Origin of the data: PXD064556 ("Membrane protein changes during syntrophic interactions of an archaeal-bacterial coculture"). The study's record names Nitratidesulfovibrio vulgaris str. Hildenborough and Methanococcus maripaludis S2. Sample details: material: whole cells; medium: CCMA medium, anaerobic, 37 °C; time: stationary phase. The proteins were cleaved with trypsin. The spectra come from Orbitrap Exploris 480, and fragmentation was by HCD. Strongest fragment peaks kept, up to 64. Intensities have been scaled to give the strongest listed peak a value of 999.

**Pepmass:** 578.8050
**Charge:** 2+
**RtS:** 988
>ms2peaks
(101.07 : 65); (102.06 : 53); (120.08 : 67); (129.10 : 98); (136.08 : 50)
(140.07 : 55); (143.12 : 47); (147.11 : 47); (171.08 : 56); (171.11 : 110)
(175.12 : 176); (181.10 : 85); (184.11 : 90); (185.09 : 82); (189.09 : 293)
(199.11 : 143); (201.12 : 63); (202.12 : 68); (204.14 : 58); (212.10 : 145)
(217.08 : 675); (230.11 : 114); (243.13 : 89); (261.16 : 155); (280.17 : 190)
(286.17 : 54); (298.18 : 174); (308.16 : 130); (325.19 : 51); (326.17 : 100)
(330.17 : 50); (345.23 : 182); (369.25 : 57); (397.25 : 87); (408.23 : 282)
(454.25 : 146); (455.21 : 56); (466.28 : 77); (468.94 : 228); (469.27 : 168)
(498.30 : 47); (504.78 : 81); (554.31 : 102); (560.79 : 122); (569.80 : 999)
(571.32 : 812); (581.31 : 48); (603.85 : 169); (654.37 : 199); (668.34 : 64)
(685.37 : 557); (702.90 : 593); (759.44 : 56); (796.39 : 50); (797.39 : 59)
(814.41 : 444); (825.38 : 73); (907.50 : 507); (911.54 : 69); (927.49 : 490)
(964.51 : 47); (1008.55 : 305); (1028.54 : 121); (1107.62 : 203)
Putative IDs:
  QTLENPEGIR (99%)
Modified residues: none | Monoisotopic mass: 1155.5884 Da | Explained intensity: 43% | Bond coverage: 7 of 9 | Source protein: DNA-binding response regulator (DVU_0259, Q72FF5) | Species: Nitratidesulfovibrio vulgaris | Observed mass: 1155.595 Da | Residues whose order the peaks leave open: P6-E7, G8-I9
Fragment annotation:
- 175.12: y1
- 345.23: y3
- 571.32: y5
- 286.17: y5²⁺
- 685.37: y6
- 814.41: y7
- 927.49: y8
- 1028.54: y9
- 230.11: b2
- 668.34: y6-NH3
- 796.39: y7-H2O
- 797.39: y7-NH3
- 212.10: b2-H2O
- 325.19: b3-H2O
- 455.21: b4-NH3
- 101.07: a1
- 202.12: a2
- 569.80: precursor-H2O²⁺
- 143.12: int. GI-CO
- 171.11: int. GI
- 243.13: int. LE
- 102.06: imm(E)
Probably mixed in: SEIPTVVTPTKDYKR, 3+, precursor 578.66. Ions: b2 217.08, b3 330.17, y3 466.28, y4 581.31, y7 907.50, y8 1008.55, y9 1107.62